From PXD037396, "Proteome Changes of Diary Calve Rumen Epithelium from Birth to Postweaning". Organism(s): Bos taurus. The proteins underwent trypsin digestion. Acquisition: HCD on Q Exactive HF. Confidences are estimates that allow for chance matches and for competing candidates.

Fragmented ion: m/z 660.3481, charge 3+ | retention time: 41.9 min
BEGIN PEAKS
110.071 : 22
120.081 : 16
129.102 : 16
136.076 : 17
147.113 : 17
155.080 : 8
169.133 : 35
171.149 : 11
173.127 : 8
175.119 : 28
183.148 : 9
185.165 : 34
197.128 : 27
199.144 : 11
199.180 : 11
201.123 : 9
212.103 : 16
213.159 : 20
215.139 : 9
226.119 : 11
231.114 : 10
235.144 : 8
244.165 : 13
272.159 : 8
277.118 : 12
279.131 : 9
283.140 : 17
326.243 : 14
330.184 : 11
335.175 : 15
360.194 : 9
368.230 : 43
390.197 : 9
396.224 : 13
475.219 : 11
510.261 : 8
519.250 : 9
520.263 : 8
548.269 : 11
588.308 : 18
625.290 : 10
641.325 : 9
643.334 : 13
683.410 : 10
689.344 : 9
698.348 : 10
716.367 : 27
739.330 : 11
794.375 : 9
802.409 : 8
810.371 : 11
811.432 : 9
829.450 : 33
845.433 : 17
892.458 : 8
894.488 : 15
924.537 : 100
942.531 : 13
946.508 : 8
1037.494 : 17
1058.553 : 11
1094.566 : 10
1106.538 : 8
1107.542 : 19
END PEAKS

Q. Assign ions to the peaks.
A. 175.119 y1; 360.194 y3; 475.219 y4; 588.308 y5; 716.367 y6; 829.450 y7; 942.531 y8; 510.261 b5; 625.290 b6; 739.330 b7; 810.371 b8; 1037.494 b10; 519.250 b10^2; 698.348 y6-H2O; 811.432 y7-H2O; 924.537 y8-H2O; 272.159 internal ATV; 110.071 H immonium

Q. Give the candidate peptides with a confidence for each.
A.
* HTATVDNANLLLQIDNAR, secure